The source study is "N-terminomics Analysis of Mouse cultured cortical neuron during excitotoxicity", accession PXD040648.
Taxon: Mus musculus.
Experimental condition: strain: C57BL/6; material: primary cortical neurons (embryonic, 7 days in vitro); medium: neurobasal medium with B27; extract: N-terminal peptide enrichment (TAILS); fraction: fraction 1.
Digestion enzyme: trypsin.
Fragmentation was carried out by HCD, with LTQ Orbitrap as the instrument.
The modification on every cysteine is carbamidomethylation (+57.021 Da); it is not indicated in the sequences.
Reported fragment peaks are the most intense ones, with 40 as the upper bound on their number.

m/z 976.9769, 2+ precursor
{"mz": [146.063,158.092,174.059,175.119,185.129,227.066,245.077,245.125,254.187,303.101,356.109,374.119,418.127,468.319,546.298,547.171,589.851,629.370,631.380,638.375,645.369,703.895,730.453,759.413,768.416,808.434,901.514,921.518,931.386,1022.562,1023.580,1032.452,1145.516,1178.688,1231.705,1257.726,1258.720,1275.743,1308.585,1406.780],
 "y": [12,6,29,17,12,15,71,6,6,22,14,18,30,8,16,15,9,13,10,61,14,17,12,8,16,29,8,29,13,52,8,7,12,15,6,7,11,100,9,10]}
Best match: no peptide assigned
Precursor neutral mass: 1951.939 Da